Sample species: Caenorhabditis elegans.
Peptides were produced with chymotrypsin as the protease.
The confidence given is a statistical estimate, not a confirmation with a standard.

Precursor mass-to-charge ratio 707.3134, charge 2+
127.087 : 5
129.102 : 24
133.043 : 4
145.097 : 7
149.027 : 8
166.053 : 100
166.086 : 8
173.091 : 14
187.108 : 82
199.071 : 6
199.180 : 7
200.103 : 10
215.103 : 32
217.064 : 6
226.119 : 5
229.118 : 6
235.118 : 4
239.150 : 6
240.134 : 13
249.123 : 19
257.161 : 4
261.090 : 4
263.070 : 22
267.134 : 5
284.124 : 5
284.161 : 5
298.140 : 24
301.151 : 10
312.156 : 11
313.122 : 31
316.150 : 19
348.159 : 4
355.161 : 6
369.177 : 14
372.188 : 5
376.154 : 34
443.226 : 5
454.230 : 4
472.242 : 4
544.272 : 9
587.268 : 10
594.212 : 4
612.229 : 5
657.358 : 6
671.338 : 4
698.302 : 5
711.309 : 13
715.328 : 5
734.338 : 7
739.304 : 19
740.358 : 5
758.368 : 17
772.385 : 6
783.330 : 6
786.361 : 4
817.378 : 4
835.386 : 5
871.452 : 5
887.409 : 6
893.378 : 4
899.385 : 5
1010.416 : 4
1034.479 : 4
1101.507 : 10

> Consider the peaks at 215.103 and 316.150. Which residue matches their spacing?
Gap of 101.047 observed, consistent with residue mass 101.048 for threonine (T).

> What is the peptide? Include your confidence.
DVTAQKDIDDFM(ox)
Confidence in the match: confident
Other possibilities: -

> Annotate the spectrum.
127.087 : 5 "?"
129.102 : 24 "?"
133.043 : 4 "?"
145.097 : 7 "internal TA-CO"
149.027 : 8 "?"
166.053 : 100 "y1+"
166.086 : 8 "?"
173.091 : 14 "internal TA"
187.108 : 82 "a2+"
199.071 : 6 "?"
199.180 : 7 "?"
200.103 : 10 "internal AQ"
215.103 : 32 "b2+"
217.064 : 6 "?"
226.119 : 5 "?"
229.118 : 6 "internal DI"
235.118 : 4 "?"
239.150 : 6 "?"
240.134 : 13 "?"
249.123 : 19 "y2-CH4SO+"
257.161 : 4 "internal QK"
261.090 : 4 "?"
263.070 : 22 "?"
267.134 : 5 "?"
284.124 : 5 "?"
284.161 : 5 "?"
298.140 : 24 "b3-H2O+"
301.151 : 10 "internal TAQ"
312.156 : 11 "?"
313.122 : 31 "y2+"
316.150 : 19 "b3+"
348.159 : 4 "?"
355.161 : 6 "?"
369.177 : 14 "b4-H2O+"
372.188 : 5 "internal QKD"
376.154 : 34 "?"
443.226 : 5 "internal AQKD"
454.230 : 4 "?"
472.242 : 4 "internal KDID"
544.272 : 9 "?"
587.268 : 10 "?"
594.212 : 4 "?"
612.229 : 5 "?"
657.358 : 6 "?"
671.338 : 4 "?"
698.302 : 5 "p-H2O++"
711.309 : 13 "?"
715.328 : 5 "?"
734.338 : 7 "?"
739.304 : 19 "?"
740.358 : 5 "b7-H2O+"
758.368 : 17 "b7+"
772.385 : 6 "?"
783.330 : 6 "?"
786.361 : 4 "?"
817.378 : 4 "?"
835.386 : 5 "y7-CH4SO+"
871.452 : 5 "b8+"
887.409 : 6 "?"
893.378 : 4 "?"
899.385 : 5 "y7+"
1010.416 : 4 "y8-NH3+"
1034.479 : 4 "y9-CH4SO+"
1101.507 : 10 "b10+"